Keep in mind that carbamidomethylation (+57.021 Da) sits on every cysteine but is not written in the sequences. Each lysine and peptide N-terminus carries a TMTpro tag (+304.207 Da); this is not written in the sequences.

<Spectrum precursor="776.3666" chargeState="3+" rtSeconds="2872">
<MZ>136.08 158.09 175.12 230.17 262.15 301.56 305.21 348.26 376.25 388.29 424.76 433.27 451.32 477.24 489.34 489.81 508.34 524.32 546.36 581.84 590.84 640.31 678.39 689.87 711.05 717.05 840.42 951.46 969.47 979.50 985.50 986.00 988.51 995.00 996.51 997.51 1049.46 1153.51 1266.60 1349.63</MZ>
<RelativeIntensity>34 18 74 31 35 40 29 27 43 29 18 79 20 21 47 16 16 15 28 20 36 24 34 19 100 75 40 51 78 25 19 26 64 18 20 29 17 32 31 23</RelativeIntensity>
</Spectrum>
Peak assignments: 175.12 [y1], 477.24 [y4], 640.31 [y5], 840.42 [y7], 969.47 [y8], 376.25 [b1], 489.34 [b2], 158.09 [y1-NH3], 951.46 [y8-H2O], 1153.51 [y10-H3PO4], 1266.60 [y11-H3PO4], 433.27 [b5-H3PO4^2+], 489.81 [b6-H3PO4^2+], 348.26 [a1], 136.08 [Y immonium], 305.21 [tag ion]
Putative peptide: ALHRT(ph)LS(ph)DESIYSSQR
Reliability: more likely than not
Other possibilities: ALHRT(ph)LSDES(ph)IYSSQR [less likely]
The peaks do not settle the modification site.
Precursor neutral mass: 2326.078 Da

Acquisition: The origin of the sample is Mus musculus. Sample details: material: brain. Protein digestion was performed with trypsin. The fragmentation method was HCD, and the measurements were made on Q Exactive HF.